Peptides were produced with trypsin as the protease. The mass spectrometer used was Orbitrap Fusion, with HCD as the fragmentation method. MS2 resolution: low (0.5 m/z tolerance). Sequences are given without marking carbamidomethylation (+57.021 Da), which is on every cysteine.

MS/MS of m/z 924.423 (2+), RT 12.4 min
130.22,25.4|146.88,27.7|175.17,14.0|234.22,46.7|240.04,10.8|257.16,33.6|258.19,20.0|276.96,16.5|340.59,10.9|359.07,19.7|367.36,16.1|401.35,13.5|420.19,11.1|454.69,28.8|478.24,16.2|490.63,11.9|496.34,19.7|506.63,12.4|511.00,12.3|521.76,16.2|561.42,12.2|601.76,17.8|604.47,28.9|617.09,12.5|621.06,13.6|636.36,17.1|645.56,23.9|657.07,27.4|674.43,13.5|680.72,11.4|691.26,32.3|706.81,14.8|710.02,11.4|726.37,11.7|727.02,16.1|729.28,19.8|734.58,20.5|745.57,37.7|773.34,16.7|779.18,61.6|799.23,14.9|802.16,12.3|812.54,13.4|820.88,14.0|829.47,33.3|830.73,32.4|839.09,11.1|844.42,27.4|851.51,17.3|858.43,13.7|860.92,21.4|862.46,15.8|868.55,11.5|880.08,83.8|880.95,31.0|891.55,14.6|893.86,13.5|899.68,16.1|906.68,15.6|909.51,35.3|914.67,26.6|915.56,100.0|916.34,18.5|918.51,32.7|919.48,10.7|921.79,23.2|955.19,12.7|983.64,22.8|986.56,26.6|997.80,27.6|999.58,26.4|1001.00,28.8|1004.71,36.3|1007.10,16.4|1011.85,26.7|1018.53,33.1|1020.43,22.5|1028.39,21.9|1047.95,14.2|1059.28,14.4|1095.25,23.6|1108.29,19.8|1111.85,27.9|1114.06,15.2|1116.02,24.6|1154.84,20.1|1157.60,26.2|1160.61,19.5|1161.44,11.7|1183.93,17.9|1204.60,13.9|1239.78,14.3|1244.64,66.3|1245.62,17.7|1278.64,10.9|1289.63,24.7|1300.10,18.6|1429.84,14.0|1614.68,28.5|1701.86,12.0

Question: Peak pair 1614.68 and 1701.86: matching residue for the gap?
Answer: With a residue mass of 87.03, serine (S) matches the gap of 87.18.

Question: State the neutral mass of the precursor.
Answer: Subtract 1.00728 from the m/z and multiply the result by 2: 1846.831 Da.

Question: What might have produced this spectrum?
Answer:
- AGTEAEEAARGNSPSGESK [very strong]

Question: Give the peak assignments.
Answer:
ion	m/z
parent-H2O^2	915.56
y18-H2O^2	880.08
b13	1244.64
y2	234.22
y15^2	745.57
y10	1018.53
y7	691.26
y6	604.47
b17	1614.68
y9-H2O	844.42
b10	986.56
b12	1157.60
y1-NH3	130.22
y13	1289.63
y13^2	645.56
b4	359.07
y12	1160.61
b13 M+1	1245.62
y9	862.46
y7-NH3	674.43
b9-H2O	812.54
b18	1701.86
y12 M+1	1161.44
y14^2	710.02
y4	420.19

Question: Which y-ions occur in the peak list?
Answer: y2, y4, y6, y7, y9, y10, y12, y13, y14 and y15.